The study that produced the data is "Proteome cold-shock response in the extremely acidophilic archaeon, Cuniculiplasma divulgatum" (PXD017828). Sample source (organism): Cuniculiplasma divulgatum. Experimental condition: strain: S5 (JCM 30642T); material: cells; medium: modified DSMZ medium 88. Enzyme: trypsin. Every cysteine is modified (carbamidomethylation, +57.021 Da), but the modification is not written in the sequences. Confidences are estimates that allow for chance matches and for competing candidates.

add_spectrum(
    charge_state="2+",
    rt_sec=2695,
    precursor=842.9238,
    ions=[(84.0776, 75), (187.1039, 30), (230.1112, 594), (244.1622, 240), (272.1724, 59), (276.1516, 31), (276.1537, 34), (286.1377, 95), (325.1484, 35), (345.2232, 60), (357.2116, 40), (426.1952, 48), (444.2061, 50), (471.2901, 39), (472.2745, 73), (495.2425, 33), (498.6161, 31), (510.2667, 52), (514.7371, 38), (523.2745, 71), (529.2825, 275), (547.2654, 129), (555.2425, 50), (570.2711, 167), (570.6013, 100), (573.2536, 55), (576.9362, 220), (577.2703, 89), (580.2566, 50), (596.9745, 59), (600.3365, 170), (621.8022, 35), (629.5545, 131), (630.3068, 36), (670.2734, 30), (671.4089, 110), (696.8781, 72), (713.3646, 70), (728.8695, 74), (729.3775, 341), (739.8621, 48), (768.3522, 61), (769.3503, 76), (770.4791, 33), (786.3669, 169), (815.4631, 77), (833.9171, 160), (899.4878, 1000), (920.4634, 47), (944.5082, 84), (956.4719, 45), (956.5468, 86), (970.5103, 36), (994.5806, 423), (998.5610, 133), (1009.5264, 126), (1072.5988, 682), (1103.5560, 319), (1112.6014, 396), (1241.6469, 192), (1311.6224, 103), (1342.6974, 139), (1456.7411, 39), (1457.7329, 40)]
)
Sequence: EVNTENVGIEAGPVEK
Match probability: 99%
Modifications: none | Molecular formula: C71H117N19O28 | Monoisotopic mass: 1683.8315 Da | Precursor mass error: +0.9 ppm | Bonds covered: 10 of 15 | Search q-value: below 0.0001 | Protein: Small ribosomal subunit protein uS3 (rps3, A0A1N5VYF9) | Position in protein: 203-218 | Precursor neutral mass: 1683.833 Da
Fragment matches: y9 at 899.4878, y11 at 1112.6014, y7 at 729.3775, y12 at 1241.6469, y6 at 600.3365, b7 at 786.3669, precursor-H2O^2+ at 833.9171, y13 at 1342.6974, y10 at 998.5610, b7-NH3 at 769.3503, y14^2+ at 728.8695, y4 at 472.2745, b7-H2O at 768.3522, b5 at 573.2536, b4 at 444.2061, b5-H2O at 555.2425, b4-H2O at 426.1952, b9 at 956.4719, y3-H2O at 357.2116, y14 iso1 at 1457.7329, y14 at 1456.7411, b3-H2O at 325.1484, y2 at 276.1537, b6-NH3 at 670.2734